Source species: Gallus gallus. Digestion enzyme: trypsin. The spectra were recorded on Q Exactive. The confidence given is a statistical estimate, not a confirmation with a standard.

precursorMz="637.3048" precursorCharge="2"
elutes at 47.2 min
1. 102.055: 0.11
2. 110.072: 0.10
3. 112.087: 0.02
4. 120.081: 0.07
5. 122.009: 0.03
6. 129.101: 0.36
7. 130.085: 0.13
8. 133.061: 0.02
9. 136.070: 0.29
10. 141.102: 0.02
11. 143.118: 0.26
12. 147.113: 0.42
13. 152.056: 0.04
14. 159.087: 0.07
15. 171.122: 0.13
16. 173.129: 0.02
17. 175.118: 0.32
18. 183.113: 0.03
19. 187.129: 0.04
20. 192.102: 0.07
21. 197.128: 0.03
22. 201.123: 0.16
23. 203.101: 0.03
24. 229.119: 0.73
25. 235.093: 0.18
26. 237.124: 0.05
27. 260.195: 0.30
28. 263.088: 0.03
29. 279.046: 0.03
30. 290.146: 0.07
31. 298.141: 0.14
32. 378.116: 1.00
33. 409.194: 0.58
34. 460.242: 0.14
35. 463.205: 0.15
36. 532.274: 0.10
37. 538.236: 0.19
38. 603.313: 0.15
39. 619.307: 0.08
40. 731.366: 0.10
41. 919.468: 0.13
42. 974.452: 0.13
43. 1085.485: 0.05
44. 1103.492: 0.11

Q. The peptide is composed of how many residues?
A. Residues: 11.

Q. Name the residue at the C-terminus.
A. The residue is arginine (R).

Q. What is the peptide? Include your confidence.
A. GLEDQQALEDR, 99%

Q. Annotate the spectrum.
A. y1 175.118; y2 290.146; y4 532.274; y5 603.313; y6 731.366; y8 974.452; y9 1103.492; y9-H2O 1085.485; a2 143.118; immonium E 102.055; immonium R-NH3 112.087

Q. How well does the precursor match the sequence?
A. The calculated m/z comes out at 637.3046, for an error of +0.3 ppm.

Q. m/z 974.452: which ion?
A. m/z 974.452 is assigned as y8, that is, the last 8 residues (DQQALEDR), charge 1+.

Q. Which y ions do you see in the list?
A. y1, y2, y4, y5, y6, y8 and y9.